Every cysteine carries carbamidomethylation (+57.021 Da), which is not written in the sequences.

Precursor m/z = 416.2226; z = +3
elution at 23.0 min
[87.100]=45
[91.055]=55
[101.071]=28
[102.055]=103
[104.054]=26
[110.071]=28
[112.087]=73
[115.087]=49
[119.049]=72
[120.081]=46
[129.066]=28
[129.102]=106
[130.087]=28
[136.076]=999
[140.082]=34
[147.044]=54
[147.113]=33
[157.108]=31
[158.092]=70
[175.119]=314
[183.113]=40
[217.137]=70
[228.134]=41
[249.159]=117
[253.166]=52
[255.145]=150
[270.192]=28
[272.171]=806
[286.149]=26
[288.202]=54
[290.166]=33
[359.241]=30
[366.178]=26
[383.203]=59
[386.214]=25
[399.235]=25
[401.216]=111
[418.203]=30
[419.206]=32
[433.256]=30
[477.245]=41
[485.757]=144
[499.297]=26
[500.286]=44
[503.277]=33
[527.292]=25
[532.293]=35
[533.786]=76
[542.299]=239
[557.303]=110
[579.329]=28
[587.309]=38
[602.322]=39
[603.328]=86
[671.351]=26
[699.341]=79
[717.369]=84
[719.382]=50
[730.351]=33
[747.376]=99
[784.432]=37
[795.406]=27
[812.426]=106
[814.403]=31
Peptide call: YLREQGVEPR
Assignment confidence: firm, 99%
Mods: none
Intensity explained: 70%
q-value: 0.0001
Residues whose order the peaks leave open: E4-Q5
Matched peaks:
[87.100]=45 unknown
[91.055]=55 unknown
[101.071]=28 imm(Q)
[102.055]=103 imm(E)
[104.054]=26 unknown
[110.071]=28 unknown
[112.087]=73 imm(R-NH3)
[115.087]=49 unknown
[119.049]=72 unknown
[120.081]=46 unknown
[129.066]=28 unknown
[129.102]=106 unknown
[130.087]=28 unknown
[136.076]=999 imm(Y)
[140.082]=34 unknown
[147.044]=54 unknown
[147.113]=33 unknown
[157.108]=31 y1-H2O+
[158.092]=70 y1-NH3+
[175.119]=314 y1+
[183.113]=40 unknown
[217.137]=70 unknown
[228.134]=41 unknown
[249.159]=117 a2+
[253.166]=52 unknown
[255.145]=150 y2-NH3+
[270.192]=28 int(LR)
[272.171]=806 y2+
[286.149]=26 int(RE)
[288.202]=54 unknown
[290.166]=33 unknown
[359.241]=30 unknown
[366.178]=26 unknown
[383.203]=59 y3-H2O+
[386.214]=25 unknown
[399.235]=25 int(LRE)
[401.216]=111 y3+
[418.203]=30 unknown
[419.206]=32 unknown
[433.256]=30 b3+
[477.245]=41 y8-NH3++
[485.757]=144 y8++
[499.297]=26 unknown
[500.286]=44 y4+
[503.277]=33 unknown
[527.292]=25 int(LREQ)
[532.293]=35 unknown
[533.786]=76 y9-NH3++
[542.299]=239 y9++
[557.303]=110 y5+
[579.329]=28 unknown
[587.309]=38 unknown
[602.322]=39 unknown
[603.328]=86 unknown
[671.351]=26 unknown
[699.341]=79 unknown
[717.369]=84 unknown
[719.382]=50 a6+
[730.351]=33 b6-NH3+
[747.376]=99 b6+
[784.432]=37 unknown
[795.406]=27 unknown
[812.426]=106 unknown
[814.403]=31 y7+

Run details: Cleavage enzyme: trypsin. For these measurements the instrument was Q Exactive and fragmentation was done by HCD.